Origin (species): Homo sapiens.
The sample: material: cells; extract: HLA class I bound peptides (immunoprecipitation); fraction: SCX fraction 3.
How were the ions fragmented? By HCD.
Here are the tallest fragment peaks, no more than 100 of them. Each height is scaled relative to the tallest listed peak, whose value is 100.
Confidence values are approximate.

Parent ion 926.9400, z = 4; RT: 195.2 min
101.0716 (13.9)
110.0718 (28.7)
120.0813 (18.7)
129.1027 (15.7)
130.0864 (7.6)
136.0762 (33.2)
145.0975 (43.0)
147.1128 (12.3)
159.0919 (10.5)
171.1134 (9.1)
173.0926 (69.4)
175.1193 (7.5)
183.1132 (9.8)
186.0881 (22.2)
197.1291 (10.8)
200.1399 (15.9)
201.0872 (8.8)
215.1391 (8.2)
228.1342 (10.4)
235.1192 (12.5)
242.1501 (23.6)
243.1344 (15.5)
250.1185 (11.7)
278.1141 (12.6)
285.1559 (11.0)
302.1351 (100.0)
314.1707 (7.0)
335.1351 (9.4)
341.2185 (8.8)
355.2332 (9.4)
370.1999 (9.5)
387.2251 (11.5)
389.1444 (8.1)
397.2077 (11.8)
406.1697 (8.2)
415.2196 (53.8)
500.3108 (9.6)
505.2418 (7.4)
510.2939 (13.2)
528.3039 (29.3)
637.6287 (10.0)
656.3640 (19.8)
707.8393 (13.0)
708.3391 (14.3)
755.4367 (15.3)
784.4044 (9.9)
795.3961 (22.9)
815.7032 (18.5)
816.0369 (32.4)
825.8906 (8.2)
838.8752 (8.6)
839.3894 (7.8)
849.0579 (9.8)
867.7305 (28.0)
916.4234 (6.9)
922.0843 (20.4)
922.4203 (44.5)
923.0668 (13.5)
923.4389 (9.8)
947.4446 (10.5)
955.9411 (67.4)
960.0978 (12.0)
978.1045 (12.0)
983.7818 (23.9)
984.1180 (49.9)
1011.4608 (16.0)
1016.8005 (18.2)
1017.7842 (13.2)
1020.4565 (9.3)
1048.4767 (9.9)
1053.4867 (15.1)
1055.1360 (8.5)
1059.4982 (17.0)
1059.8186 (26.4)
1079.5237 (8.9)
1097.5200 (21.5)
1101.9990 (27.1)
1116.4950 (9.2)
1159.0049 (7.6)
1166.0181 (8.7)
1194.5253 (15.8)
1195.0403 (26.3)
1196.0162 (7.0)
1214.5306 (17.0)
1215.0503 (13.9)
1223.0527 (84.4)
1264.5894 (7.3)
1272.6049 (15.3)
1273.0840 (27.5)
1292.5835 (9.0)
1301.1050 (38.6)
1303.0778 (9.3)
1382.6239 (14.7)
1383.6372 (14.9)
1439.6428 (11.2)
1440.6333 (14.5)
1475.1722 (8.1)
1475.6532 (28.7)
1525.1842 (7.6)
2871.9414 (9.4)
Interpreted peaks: 147.1128 y1 | 795.3961 y6 | 707.8393 y11 2+ | 838.8752 y13 2+ | 955.9411 y15 2+ | 637.6287 y15 3+ | 1020.4565 y16 2+ | 1101.9990 y17 2+ | 1166.0181 y18 2+ | 1194.5253 y19 2+ | 1223.0527 y20 2+ | 815.7032 y20 3+ | 1272.6049 y21 2+ | 1301.1050 y22 2+ | 867.7305 y22 3+ | 1382.6239 y23 2+ | 922.0843 y23 3+ | 1439.6428 y24 2+ | 960.0978 y24 3+ | 1475.1722 y25 2+ | 983.7818 y25 3+ | 1016.8005 y26 3+ | 1059.4982 y27 3+ | 173.0926 b2 | 302.1351 b3 | 415.2196 b4 | 528.3039 b5 | 656.3640 b6 | 755.4367 b7 | 129.1027 y1-H2O | 130.0864 y1-NH3 | 947.4446 y15-NH3 2+ | 1011.4608 y16-H2O 2+ | 1214.5306 y20-NH3 2+ | 1292.5835 y22-NH3 2+ | 397.2077 b4-H2O | 510.2939 b5-H2O | 1079.5237 b20-NH3 2+ | 145.0975 a2 | 387.2251 a4 | 500.3108 a5 | 922.4203 precursor-NH3 4+ | 171.1134 internal-VA | 186.0881 internal-AN | 200.1399 internal-QV-CO | 201.0872 internal-AE | 215.1391 internal-EL-CO | 228.1342 internal-QV | 235.1192 internal-PH | 242.1501 internal-LQ | 243.1344 internal-EL | 250.1185 internal-NY-CO | 278.1141 internal-NY | 285.1559 internal-VAN | 314.1707 internal-AEL | 335.1351 internal-NYG | 341.2185 internal-LQV | 355.2332 internal-LLQ | 406.1697 internal-ANYG | 101.0716 imm Q | 110.0718 imm H | 120.0813 imm F | 136.0762 imm Y | 708.3391 y11 2+ 13C | 816.0369 y20 3+ 13C | 984.1180 y25 3+ 13C
Candidate sequences:
1. TAELLQVANYGVGGQYEPHFDFSRNDERDTFK picked at isotope +1: 0.85
Molecular formula: C164H239N45O54
Theoretical neutral mass: 3702.7339 Da
Intensity explained: 77%
From protein: Prolyl 4-hydroxylase subunit alpha-2 (P4HA2, O15460)
Taxon: Homo sapiens
Precursor neutral mass: 3703.731 Da (M+1 peak)
Order not fixed by the main ion series: T1-A2, P18-H19, F20-D21, F22-D26, E27-F31